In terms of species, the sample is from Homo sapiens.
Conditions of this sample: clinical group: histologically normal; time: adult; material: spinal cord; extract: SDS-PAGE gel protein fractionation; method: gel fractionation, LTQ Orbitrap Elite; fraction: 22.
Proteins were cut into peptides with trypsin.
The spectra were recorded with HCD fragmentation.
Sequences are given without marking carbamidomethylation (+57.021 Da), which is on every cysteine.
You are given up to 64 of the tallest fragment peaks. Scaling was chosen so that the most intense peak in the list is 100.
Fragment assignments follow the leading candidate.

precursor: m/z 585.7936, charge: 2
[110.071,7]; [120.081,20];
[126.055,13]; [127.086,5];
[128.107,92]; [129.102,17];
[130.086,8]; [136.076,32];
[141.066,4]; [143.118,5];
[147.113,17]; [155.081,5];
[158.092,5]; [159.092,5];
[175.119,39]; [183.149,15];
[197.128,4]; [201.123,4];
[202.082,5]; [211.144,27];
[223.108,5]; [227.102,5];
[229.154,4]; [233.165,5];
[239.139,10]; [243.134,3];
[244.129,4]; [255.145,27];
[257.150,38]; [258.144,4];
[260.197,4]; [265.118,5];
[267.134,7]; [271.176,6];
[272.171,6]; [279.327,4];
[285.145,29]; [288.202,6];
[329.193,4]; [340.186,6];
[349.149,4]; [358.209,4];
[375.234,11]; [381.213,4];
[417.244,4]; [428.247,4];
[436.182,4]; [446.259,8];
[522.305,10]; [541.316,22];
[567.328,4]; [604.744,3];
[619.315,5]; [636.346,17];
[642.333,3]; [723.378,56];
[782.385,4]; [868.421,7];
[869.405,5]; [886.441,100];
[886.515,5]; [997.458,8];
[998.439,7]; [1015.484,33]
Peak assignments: 175.119: y1; 288.202: y2; 375.234: y3; 522.305: y4; 636.346: y5; 723.378: y6; 886.441: y7; 1015.484: y8; 285.145: b2; 158.092: y1-NH3; 271.176: y2-NH3; 358.209: y3-NH3; 619.315: y5-NH3; 267.134: b2-H2O; 128.107: a1; 257.150: a2; 201.123: internal SI; 202.082: internal SN; 349.149: internal SNF; 436.182: internal SNFS; 120.081: immonium F; 136.076: immonium Y
Top candidate: (ac)-LEYSNFSIR (0.99)
Modifications: acetylation on the N-terminus
Elemental formula: C53H79N13O17
Calculated monoisotopic mass: 1169.5717 Da
Precursor error: +0.8 ppm
Backbone bonds with an ion: 8 of 8
Protein match: Acylphosphatase-2 (ACYP2, P14621)
Taxon: Homo sapiens